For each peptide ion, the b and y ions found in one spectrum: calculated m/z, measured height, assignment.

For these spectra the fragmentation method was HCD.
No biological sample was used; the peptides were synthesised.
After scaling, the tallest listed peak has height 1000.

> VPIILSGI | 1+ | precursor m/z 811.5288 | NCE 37
132.102 50 "y1";
189.123 50 "y2";
197.128 1000 "b2";
276.155 100 "y3";
310.213 960 "b3";
389.239 30 "y4";
423.297 450 "b4";
536.381 40 "b5"

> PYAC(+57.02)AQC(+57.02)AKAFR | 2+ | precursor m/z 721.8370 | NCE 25
175.119 167 "y1";
261.123 167 "b2";
322.187 83 "y2";
332.160 167 "b3";
393.224 167 "y3";
492.191 167 "b4";
591.779 1000 "y10²⁺";
673.311 667 "y11²⁺";
880.446 333 "y7";
951.483 417 "y8";
1050.450 167 "b9";
1111.514 417 "y9";
1121.487 83 "b10";
1182.551 500 "y10"

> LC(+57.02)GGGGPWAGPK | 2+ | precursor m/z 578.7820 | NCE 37
147.113 60 "y1";
244.166 140 "y2";
274.122 130 "b2";
301.187 430 "y3";
328.182 60 "y6²⁺";
372.224 320 "y4";
522.240 40 "y11²⁺";
558.303 70 "y5";
655.356 240 "y6";
712.378 150 "y7";
769.399 140 "y8";
826.421 330 "y9";
883.442 1000 "y10";
1043.473 120 "y11"

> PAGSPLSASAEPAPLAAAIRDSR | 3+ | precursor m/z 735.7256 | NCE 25
169.097 101 "b2";
226.119 79 "b3";
262.151 517 "y2";
313.151 461 "b4";
410.203 34 "b5";
523.287 79 "b6";
610.320 67 "b7";
619.354 157 "y12²⁺";
681.357 79 "b8";
683.875 79 "y13²⁺";
719.394 124 "y14²⁺";
762.910 337 "y15²⁺";
798.429 191 "y16²⁺";
839.426 34 "b10";
841.945 348 "y17²⁺";
898.487 90 "y18²⁺";
947.013 1000 "y19²⁺";
968.468 34 "b11";
972.513 562 "b21²⁺";
990.529 45 "y20²⁺";
1019.040 259 "y21²⁺";
1054.558 79 "y22²⁺"

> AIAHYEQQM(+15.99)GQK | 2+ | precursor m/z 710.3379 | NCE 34
147.113 832 "y1";
185.128 1000 "b2";
275.171 346 "y2";
332.193 402 "y3";
393.224 688 "b4";
471.227 256 "b8²⁺";
479.228 295 "y4";
556.288 409 "b5";
582.759 311 "y9²⁺";
685.330 282 "b6";
813.389 303 "b7";
864.388 370 "y7";
941.448 316 "b8";
1027.451 792 "y8";
1145.504 312 "b10";
1164.510 475 "y9"

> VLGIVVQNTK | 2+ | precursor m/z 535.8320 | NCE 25
147.113 10 "y1";
213.160 810 "b2";
248.160 20 "y2";
270.181 550 "b3";
344.703 40 "y6²⁺";
362.203 80 "y3";
383.265 270 "b4";
401.245 30 "y7²⁺";
429.756 30 "y8²⁺";
482.334 90 "b5";
486.298 140 "y9²⁺";
490.262 140 "y4";
581.402 20 "b6";
589.330 360 "y5";
688.399 750 "y6";
801.483 70 "y7";
858.504 1000 "y8";
971.588 70 "y9"

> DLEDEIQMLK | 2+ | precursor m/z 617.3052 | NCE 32
147.113 452 "y1";
229.118 871 "b2";
260.197 258 "y2";
358.161 161 "b3";
391.237 355 "y3";
473.188 65 "b4";
503.250 32 "y8²⁺";
519.296 355 "y4";
602.230 65 "b5";
632.380 323 "y5";
761.423 290 "y6";
876.450 871 "y7";
1005.492 1000 "y8"

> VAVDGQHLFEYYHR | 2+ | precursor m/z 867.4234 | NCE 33
171.113 317 "b2";
175.119 762 "y1";
312.178 157 "y2";
385.208 121 "b4";
475.241 280 "y3";
582.783 304 "y8²⁺";
638.305 355 "y4";
707.347 235 "b7";
732.836 211 "y11²⁺";
767.347 277 "y5";
820.431 226 "b8";
914.416 1000 "y6";
1027.500 813 "y7";
1164.558 659 "y8";
1292.617 130 "y9";
1349.639 205 "y10";
1464.666 242 "y11"

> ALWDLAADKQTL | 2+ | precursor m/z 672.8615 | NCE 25
132.102 170 "y1";
185.128 280 "b2";
233.150 600 "y2";
371.208 120 "b3";
486.235 420 "b4";
489.303 90 "y4";
556.790 110 "b10²⁺";
580.801 340 "y10²⁺";
599.319 290 "b5";
604.330 270 "y5";
607.314 1000 "b11²⁺";
670.356 280 "b6";
675.367 540 "y6";
741.393 140 "b7";
746.404 910 "y7";
856.420 110 "b8";
859.488 360 "y8";
974.515 480 "y9";
984.515 130 "b9";
1112.573 540 "b10";
1160.595 340 "y10";
1213.621 220 "b11"

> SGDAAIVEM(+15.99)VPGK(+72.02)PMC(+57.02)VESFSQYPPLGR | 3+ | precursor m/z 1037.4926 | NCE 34
145.061 33 "b2";
175.119 205 "y1";
232.140 179 "y2";
260.088 141 "b3";
331.125 208 "b4";
402.162 179 "b5";
442.277 164 "y4";
515.246 57 "b6";
539.330 1000 "y5";
702.393 654 "y6";
1064.552 233 "y9"

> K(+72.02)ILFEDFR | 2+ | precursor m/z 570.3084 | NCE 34
175.119 132 "y1";
314.207 168 "b2";
322.187 659 "y2";
427.292 61 "b3";
437.214 65 "y3";
566.257 85 "y4";
713.325 306 "y5";
826.409 1000 "y6";
939.493 176 "y7"

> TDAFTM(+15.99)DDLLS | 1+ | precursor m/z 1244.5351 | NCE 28
217.082 80 "b2";
288.119 360 "b3";
435.187 170 "b4";
536.235 290 "b5";
683.271 240 "b6";
709.307 80 "y6";
798.297 240 "b7";
810.355 260 "y7";
913.324 1000 "b8";
957.423 40 "y8";
1026.408 750 "b9";
1028.460 20 "y9";
1139.493 230 "b10"

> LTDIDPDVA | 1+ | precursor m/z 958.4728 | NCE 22
215.139 20 "b2";
330.166 60 "b3";
401.203 1000 "y4";
443.250 50 "b4";
516.230 250 "y5";
558.277 430 "b5";
629.314 40 "y6";
744.341 30 "y7";
770.357 110 "b7";
869.425 790 "b8"